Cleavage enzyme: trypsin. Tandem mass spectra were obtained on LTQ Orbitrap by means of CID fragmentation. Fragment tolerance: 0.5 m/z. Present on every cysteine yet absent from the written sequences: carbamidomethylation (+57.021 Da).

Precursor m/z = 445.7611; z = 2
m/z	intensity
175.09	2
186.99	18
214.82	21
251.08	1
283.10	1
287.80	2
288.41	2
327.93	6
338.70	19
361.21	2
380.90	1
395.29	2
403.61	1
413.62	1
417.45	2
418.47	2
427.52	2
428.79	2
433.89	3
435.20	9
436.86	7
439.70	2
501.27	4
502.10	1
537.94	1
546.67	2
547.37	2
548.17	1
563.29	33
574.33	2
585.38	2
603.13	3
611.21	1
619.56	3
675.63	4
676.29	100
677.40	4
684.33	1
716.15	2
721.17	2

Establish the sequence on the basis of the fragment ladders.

For the precursor at m/z 445.7611 in charge state 2+, the neutral mass is 889.508 Da.

y ions in order from the C-terminus, measured from water plus a proton (19.018):
y1 175.09: +156.07 = R
y3 435.20: +260.11 = a gap that may be E + M, or F + L/I, or L/I + M(+15.99), or P + Y (this step gives no order)
y4 563.29: +128.09 = K/Q
y5 676.29: +113.00 = L/I
Mass difference, last y ion to MH+: 214.22 = a gap that may be D + V, or L/I + T (this step gives no order)

b series from the N-terminal end, starting value H+ (1.007):
b2 214.82: +213.81 = a gap that may be D + V, or L/I + T (this step gives no order)
b(n) 603.13: +388.31 = residues left unassigned
b(n) 716.15: +113.02 = L/I
Gap between the last b ion and the whole peptide (MH+, less water): 156.35 = R

b 603.13 plus y 435.20 differs from the neutral mass plus two protons by 146.81 = possibly F, or M(+15.99)

What the steps support is <gap 213.81>L(K/Q)<gap 146.81>LR; they leave the rest open. L = Leu or Ile.

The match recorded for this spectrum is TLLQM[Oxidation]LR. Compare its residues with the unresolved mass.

Gap 213.81 -> TL (214.132)
Gap 146.81 -> M[Oxidation] (147.035)
Peptide mass: 889.506 Da (calculated).

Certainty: 0.99
Peak identities:
175.09	y1
186.99	a2
214.82	b2
338.70	y5++
435.20	y3
436.86	prec-H2O++
563.29	y4
603.13	b5
676.29	y5
677.40	y5 isotope
716.15	b6